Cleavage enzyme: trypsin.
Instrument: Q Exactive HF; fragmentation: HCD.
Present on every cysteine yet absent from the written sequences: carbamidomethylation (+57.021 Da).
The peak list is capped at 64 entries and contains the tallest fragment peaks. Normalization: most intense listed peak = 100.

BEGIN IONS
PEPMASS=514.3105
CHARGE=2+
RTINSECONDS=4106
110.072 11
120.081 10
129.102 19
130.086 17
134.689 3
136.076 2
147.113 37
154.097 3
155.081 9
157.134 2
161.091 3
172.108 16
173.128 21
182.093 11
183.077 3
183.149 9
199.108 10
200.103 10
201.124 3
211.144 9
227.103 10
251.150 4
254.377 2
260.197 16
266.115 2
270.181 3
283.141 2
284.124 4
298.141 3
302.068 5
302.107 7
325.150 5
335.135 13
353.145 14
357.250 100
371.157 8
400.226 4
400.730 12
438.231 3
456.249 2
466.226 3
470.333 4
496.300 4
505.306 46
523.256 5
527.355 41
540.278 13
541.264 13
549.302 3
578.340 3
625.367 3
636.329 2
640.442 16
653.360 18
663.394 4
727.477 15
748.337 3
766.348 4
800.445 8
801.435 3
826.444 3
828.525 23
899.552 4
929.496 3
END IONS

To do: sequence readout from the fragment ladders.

Charge 2+ and m/z 514.3105 put the neutral mass of the precursor at 1026.606 Da.

y series, C-terminal end first, starting from the mass of water plus a proton (19.018):
y1 147.113: +128.095 = K
y2 260.197: +113.084 = L/I
y3 357.250: +97.053 = P
y4 470.333: +113.083 = L/I
y5 527.355: +57.022 = G
y6 640.442: +113.087 = L/I
y7 727.477: +87.035 = S
y8 828.525: +101.048 = T
y9 899.552: +71.027 = A
Spacing between the final y ion and MH+: 128.06 = Q

It matches QATSLGIPLK, which is 1026.607 Da by calculation. Note that the steps do not separate L from I.

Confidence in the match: 99%
Ion assignments:
- 129.102: y1-H2O+
- 130.086: y1-NH3+
- 147.113: y1+
- 172.108: a2+
- 173.128: internal-SL-CO
- 182.093: b2-H2O+
- 183.077: b2-NH3+
- 183.149: internal-IP-CO
- 200.103: b2+
- 201.124: internal-SL
- 211.144: internal-IP
- 260.197: y2+
- 283.141: b3-H2O+
- 284.124: b3-NH3+
- 357.250: y3+
- 371.157: b4-NH3+
- 470.333: y4+
- 505.306: parent-H2O++
- 527.355: y5+
- 540.278: b6-H2O+
- 541.264: b6-NH3+
- 640.442: y6+
- 653.360: b7-H2O+
- 727.477: y7+
- 828.525: y8+
- 899.552: y9+